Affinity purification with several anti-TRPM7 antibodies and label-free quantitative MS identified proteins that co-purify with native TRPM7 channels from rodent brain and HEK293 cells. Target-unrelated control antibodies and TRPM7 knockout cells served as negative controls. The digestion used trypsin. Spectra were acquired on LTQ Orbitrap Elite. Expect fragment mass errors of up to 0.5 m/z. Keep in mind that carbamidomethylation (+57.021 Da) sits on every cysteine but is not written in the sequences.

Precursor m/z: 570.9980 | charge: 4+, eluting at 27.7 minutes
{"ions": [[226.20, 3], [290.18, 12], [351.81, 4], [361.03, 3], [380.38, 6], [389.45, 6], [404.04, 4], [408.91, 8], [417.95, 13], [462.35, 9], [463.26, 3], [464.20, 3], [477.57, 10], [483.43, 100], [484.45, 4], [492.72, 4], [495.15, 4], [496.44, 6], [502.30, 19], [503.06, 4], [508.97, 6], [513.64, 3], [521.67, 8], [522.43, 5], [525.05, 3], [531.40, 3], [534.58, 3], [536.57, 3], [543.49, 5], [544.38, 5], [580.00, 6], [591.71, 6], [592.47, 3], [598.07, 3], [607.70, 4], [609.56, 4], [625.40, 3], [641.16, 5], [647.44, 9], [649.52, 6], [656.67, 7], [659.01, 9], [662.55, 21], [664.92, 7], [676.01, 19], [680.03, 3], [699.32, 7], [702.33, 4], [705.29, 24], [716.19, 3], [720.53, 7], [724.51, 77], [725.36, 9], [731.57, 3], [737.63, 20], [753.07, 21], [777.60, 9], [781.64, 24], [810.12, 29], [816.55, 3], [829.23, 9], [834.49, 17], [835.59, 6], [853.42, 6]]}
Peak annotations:
y14+++ 483.43
y14++ 724.51
y17++ 810.12
y22+++ 705.29
y16++ 781.64
y15++ 753.07
y21+++ 662.55
y23+++ 737.63
y13++ 676.01
y15+++ 502.30
b10 834.49
b10++ 417.95
y2 290.18
b19++ 829.23
y12++ 647.44
y4 462.35
b9 777.60
y16+++ 521.67
b8 720.53
b15++ 649.52
y8 853.42
b10 M+1 835.59
y5 625.40
b10-H2O 816.55
y4 M+1 463.26
Top candidate: APKPDGPGGGPGGS[+27.9949]HMGGNYGDDR (fairly high, 85%)
PTMs: formylation on S14; Elemental formula: C93H137N31O35S; Monoisotopic mass: 2279.9614 Da; Bonds covered: 14 of 23; Measured neutral mass: 2279.963 Da; Stretches of unproven order: P4-P7, G13-H15, G17-N19, G21-D22, D23-R24